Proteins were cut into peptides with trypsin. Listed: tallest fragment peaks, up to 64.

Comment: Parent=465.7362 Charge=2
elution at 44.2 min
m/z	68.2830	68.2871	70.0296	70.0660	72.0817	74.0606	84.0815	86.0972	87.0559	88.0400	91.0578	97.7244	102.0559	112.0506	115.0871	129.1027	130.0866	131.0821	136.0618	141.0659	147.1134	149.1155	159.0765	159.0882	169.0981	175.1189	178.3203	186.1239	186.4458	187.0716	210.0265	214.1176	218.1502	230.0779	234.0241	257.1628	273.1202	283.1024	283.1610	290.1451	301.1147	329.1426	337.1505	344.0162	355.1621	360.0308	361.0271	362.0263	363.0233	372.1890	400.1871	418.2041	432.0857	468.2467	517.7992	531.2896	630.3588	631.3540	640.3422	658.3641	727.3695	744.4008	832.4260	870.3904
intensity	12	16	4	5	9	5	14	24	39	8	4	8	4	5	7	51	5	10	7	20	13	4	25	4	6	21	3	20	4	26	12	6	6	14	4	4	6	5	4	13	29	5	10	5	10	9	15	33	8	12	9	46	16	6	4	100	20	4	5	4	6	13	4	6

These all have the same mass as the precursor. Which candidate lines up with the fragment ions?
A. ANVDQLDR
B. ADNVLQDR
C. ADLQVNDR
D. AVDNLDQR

Answer: B
b and y ions matched in the spectrum: 4 for A, 9 for B, 4 for C and 4 for D.

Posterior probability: 0.99
Peak labels:
72.0817 → immonium V
86.0972 → immonium L/I
87.0559 → immonium N
88.0400 → immonium D
159.0765 → a2
175.1189 → y1
186.1239 → int NV-CO
187.0716 → b2
214.1176 → int NV
230.0779 → int DN
273.1202 → a3
283.1024 → b3-H2O
290.1451 → y2
301.1147 → b3
372.1890 → a4
400.1871 → b4
418.2041 → y3
531.2896 → y4
630.3588 → y5
727.3695 → y6-NH3
744.4008 → y6